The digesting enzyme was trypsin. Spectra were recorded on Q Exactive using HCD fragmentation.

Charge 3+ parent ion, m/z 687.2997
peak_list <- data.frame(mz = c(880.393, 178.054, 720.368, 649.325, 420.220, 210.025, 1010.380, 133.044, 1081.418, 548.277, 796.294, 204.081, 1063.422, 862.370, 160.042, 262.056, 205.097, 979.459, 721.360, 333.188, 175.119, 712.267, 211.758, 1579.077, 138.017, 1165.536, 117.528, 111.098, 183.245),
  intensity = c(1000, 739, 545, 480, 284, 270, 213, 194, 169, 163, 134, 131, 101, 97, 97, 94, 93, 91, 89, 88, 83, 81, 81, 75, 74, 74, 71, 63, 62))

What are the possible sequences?
1) FGASGSC[+57.0215]EVDAVC[+57.0215]ATQSGTR, confident

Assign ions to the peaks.
y1 (175.119) | y3 (333.188) | y4 (420.220) | y5 (548.277) | y6 (649.325) | y7 (720.368) | y8 (880.393) | y9 (979.459) | y11 (1165.536) | b2 (205.097) | b8 (796.294) | b10 (1010.380) | b11 (1081.418) | y8-18 (862.370) | b11-18 (1063.422) | immonium C(cam) (133.044)

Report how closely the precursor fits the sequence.
Error +1.8 ppm vs. calculated m/z 687.2984.

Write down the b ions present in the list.
b2, b8, b10 and b11.

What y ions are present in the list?
y1, y3, y4, y5, y6, y7, y8, y9 and y11.